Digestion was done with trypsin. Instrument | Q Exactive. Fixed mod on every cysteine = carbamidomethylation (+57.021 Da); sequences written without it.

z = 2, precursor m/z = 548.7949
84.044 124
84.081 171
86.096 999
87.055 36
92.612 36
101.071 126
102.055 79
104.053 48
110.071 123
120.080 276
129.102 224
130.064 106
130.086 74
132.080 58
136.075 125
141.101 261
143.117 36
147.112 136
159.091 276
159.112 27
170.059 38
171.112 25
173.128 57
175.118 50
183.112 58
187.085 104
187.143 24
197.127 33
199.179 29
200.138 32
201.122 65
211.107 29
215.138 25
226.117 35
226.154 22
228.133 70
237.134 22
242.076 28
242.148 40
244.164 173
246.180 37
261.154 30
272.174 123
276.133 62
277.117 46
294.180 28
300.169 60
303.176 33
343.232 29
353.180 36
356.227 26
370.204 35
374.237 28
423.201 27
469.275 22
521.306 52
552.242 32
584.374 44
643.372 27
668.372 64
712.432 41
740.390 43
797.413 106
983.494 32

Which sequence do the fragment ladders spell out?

Charge 2+ and m/z 548.7949 put the neutral mass of the precursor at 1095.575 Da.

y ions read from the C-terminal end; the starting point is water plus a proton (19.018):
y1 147.112: +128.094 = K
y2 246.180: +99.068 = V
y3 374.237: +128.057 = Q
y4 521.306: +147.069 = F
y5 668.372: +147.066 = F
y6 797.413: +129.041 = E
y7 983.494: +186.081 = W
Mass difference, last y ion to MH+: 113.09 = L/I

The spectrum matches LWEFFQVK, whose calculated mass is 1095.575 Da. Note that the steps do not separate L from I.

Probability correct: 99%
Assignments: {"84.044": "immonium E-18", "84.081": "immonium K-17", "86.096": "immonium L/I", "101.071": "immonium Q", "102.055": "immonium E", "120.080": "immonium F", "129.102": "y1-18", "130.086": "y1-17", "147.112": "y1", "159.091": "immonium W", "200.138": "int(QV-28)", "228.133": "int(QV)", "246.180": "y2", "261.154": "y4^2", "272.174": "a2", "276.133": "int(FQ)", "277.117": "int(EF)", "300.169": "b2", "356.227": "y3-18", "374.237": "y3", "423.201": "int(FFQ)", "521.306": "y4", "552.242": "int(EFFQ)", "668.372": "y5", "797.413": "y6", "983.494": "y7"}